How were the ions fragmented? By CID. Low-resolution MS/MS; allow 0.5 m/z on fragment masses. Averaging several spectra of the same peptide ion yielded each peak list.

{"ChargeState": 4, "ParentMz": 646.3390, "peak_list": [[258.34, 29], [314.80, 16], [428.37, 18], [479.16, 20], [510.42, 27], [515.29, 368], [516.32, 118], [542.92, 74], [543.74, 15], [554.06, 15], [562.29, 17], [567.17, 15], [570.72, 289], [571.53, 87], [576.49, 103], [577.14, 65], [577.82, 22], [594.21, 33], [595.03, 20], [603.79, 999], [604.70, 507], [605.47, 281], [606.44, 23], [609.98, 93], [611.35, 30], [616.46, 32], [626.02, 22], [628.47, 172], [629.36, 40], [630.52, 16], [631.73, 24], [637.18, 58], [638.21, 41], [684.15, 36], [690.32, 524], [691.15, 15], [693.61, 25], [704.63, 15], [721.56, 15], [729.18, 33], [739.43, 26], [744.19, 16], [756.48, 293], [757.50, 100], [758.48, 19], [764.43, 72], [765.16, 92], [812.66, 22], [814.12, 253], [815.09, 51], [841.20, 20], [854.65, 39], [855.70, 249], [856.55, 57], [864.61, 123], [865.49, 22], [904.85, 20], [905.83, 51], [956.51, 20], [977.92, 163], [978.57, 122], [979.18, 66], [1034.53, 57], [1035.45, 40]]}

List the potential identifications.
[iTRAQ4plex]-FK[iTRAQ4plex]EEDGIDYAAVTVQLPGGER
Assignment confidence: 99%
Lower-ranked matches: none in contention

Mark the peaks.
258.34 y_5++, 515.29 y_5+, 516.32 y_5+ isotope, 611.35 y_6-NH3+, 628.47 y_6+, 629.36 y_6+ isotope, 729.18 b_10++, 739.43 y_7-NH3+, 756.48 y_7+, 757.50 y_7+ isotope, 814.12 b_12++, 855.70 y_8+ or b_13-H2O++, 864.61 b_13++, 956.51 y_9+, 977.92 b_15++